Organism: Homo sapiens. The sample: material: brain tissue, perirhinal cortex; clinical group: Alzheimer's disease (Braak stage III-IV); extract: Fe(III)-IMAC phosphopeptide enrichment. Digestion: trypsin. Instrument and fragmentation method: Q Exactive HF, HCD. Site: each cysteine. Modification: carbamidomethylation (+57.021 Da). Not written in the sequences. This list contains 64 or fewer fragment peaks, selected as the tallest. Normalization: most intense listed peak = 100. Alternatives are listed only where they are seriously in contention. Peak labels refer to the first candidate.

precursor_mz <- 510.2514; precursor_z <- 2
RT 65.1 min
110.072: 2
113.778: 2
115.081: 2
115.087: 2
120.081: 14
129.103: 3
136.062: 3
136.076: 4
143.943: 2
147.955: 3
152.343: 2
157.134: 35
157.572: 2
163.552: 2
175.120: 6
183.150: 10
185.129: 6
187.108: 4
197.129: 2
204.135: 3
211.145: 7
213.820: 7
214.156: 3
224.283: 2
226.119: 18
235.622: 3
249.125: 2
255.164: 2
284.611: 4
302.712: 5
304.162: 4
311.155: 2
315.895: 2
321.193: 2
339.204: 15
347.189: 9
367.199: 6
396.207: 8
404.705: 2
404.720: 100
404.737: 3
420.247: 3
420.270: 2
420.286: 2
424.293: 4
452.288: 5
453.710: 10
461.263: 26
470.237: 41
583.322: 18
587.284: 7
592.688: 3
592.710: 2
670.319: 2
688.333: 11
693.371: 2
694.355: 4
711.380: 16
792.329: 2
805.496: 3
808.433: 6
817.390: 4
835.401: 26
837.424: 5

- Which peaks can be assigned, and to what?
  175.120	y1+
183.150	a2+
211.145	b2+
226.119	internal-PQ
235.622	y4-H3PO4++
284.611	y4++
304.162	y2+
321.193	b3-H2O+
339.204	b3+
404.720	y7-H3PO4++
424.293	a4+
452.288	b4+
453.710	y7++
461.263	parent-H3PO4++
470.237	y4-H3PO4+
583.322	y5-H3PO4+
711.380	y6-H3PO4+
792.329	y6-NH3+
808.433	y7-H3PO4+

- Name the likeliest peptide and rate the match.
  1. LPQLPS(+79.97)ER: 0.99
Probably co-isolated: AIFTGYYGK, 2+, precursor 510.27. Ions: b2+ 185.129, y2+ 204.135, y3+ 367.199, y5+ 587.284, y6+ 688.333, y7+ 835.401